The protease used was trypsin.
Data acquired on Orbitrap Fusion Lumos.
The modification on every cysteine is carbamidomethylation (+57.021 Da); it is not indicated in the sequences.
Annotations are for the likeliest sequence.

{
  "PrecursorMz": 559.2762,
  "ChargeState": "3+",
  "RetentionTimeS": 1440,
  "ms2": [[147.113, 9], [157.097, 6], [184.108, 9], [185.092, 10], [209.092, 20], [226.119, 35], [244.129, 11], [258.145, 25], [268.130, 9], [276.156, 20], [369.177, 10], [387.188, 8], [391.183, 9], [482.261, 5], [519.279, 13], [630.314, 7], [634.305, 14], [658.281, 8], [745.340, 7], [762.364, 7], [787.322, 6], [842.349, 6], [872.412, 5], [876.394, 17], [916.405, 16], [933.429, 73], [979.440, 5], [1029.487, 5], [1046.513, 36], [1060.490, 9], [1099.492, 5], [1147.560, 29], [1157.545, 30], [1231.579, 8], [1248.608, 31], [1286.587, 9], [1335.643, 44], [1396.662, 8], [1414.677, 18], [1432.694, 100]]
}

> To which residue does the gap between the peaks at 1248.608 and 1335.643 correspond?
Observed difference: 87.035. Matching residue: serine (S). Residue mass: 87.032.

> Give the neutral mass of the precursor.
1674.807 Da. Working: subtract the proton mass 1.00728 from the m/z, then multiply by 3.

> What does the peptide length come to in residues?
15 amino acid residues.

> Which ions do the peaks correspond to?
y1 (147.113), y2 (276.156), y3 (391.183), y4 (519.279), y5 (634.305), y6 (762.364), y8 (933.429), y9 (1046.513), y10 (1147.560), y11 (1248.608), y12 (1335.643), y13 (1432.694), b2 (244.129), b6 (630.314), b11 (1157.545), y2-H2O (258.145), y6-NH3 (745.340), y8-NH3 (916.405), y9-NH3 (1029.487), y11-NH3 (1231.579), y13-H2O (1414.677), b2-H2O (226.119), int. PS-CO (157.097), int. PS (185.092), int. PSTT (387.188)

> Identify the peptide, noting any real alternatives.
1. DKPSTTLGNQDKDEK 0.99

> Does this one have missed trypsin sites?
Uncut after K12; total 1.

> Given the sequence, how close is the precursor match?
Calc. m/z 559.2760, error +0.4 ppm.

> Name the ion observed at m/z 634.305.
m/z 634.305 represents y5, namely the last 5 residues (DKDEK), charge 1+.